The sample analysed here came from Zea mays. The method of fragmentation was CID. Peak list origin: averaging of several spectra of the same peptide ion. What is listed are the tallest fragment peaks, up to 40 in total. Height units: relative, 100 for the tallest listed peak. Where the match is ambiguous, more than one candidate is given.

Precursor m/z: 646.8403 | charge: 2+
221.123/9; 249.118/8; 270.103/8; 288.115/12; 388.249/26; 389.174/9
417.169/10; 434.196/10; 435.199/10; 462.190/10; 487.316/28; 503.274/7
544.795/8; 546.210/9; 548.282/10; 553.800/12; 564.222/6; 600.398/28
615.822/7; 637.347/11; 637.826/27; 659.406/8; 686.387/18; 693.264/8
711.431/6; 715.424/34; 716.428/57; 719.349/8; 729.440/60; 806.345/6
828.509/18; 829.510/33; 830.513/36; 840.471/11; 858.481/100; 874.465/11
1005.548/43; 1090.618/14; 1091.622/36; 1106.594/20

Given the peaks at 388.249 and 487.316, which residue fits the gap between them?
The difference is 99.067, which corresponds to valine (V), residue mass 99.068.

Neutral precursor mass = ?
1291.666 Da, calculated as (m/z − 1.00728) × 2.

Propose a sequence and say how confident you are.
GETFEEIVGLAK (prob. 99%)

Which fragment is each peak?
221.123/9 internal TF-28; 249.118/8 internal TF; 270.103/8 b3-18; 288.115/12 b3; 388.249/26 y4; 389.174/9 ?
417.169/10 b4-18; 434.196/10 ?; 435.199/10 ?; 462.190/10 ?; 487.316/28 y5; 503.274/7 y9^2+
544.795/8 y10-18^2+; 546.210/9 b5-18; 548.282/10 ?; 553.800/12 y10^2+; 564.222/6 b5; 600.398/28 y6
615.822/7 ?; 637.347/11 ?; 637.826/27 prec-18^2+; 659.406/8 ?; 686.387/18 ?; 693.264/8 b6
711.431/6 y7-18; 715.424/34 ?; 716.428/57 ?; 719.349/8 ?; 729.440/60 y7; 806.345/6 b7
828.509/18 ?; 829.510/33 ?; 830.513/36 ?; 840.471/11 y8-18; 858.481/100 y8; 874.465/11 ?
1005.548/43 y9; 1090.618/14 ?; 1091.622/36 ?; 1106.594/20 y10